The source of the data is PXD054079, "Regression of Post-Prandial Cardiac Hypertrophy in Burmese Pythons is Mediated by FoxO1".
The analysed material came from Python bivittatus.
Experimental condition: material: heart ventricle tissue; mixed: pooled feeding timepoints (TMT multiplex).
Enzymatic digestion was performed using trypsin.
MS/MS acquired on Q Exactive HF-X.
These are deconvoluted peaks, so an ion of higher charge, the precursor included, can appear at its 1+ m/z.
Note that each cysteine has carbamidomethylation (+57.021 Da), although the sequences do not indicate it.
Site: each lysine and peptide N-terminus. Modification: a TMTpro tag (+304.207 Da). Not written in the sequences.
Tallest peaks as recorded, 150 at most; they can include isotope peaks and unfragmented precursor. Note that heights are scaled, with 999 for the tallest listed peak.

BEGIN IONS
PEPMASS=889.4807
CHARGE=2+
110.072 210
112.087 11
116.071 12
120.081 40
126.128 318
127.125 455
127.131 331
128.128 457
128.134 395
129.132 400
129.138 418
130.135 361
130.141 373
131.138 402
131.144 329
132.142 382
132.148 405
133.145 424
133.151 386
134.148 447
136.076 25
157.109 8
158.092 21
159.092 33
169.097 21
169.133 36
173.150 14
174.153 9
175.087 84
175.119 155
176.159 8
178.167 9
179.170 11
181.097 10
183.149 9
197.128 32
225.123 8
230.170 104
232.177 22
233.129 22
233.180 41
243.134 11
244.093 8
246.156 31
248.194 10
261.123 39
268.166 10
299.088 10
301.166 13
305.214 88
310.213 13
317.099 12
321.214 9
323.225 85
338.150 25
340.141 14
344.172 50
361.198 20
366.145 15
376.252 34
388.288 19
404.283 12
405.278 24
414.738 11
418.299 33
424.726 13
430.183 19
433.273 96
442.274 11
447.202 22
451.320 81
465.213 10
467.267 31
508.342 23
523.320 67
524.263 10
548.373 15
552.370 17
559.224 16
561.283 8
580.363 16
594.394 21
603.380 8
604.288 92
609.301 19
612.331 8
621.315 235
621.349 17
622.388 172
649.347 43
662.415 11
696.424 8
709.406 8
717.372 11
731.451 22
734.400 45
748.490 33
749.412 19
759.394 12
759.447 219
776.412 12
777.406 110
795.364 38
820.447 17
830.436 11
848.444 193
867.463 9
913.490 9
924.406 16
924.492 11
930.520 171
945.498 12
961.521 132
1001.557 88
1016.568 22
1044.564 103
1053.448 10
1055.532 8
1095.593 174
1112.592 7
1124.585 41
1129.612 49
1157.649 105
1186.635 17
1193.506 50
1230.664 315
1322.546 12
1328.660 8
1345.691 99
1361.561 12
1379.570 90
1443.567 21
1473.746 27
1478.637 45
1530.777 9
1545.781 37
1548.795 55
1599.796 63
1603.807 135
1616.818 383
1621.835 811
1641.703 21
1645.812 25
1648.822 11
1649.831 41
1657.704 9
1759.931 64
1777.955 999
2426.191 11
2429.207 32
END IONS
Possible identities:
1. QDTQAPVIPYWR (confident)
Mods: only the fixed ones; Error: -0.8 ppm; Share of listed intensity explained: 69%; Bond coverage: 11 of 11; Precursor neutral mass: 1776.947 Da
Explained peaks: y1 (175.119), y2 (361.198), y3 (524.263), y4 (621.315), y5 (734.400), y7 (930.520), y8 (1001.557), y9 (1129.612), y10 (1230.664), y11 (1345.691), b1 (433.273), b3 (649.347), b4 (777.406), b5 (848.444), b6 (945.498), b7 (1044.564), b8 (1157.649), y1-H2O (157.109), y1-NH3 (158.092), y2-NH3 (344.172), y4-NH3 (604.288), y5-NH3 (717.372), y7-NH3 (913.490), y9-NH3 (1112.592), y11-NH3 (1328.660), b4-H2O (759.394), b5-H2O (830.436), a1 (405.278), a3 (621.349), a4 (749.412), a5 (820.447), a7 (1016.568), prec (1777.955), internal-APV (268.166), internal-PVI (310.213), internal-PYW (447.202), imm R-NH3 (112.087), imm Y (136.076), imm W (159.092), intact tag (305.214), reporter ion (126.128), reporter ion (127.125), reporter ion (127.131), reporter ion (128.128), reporter ion (128.134), reporter ion (129.132), reporter ion (129.138), reporter ion (130.135), reporter ion (130.141), reporter ion (131.138), reporter ion (131.144), reporter ion (132.142), reporter ion (132.148), reporter ion (133.145), reporter ion (133.151), reporter ion (134.148)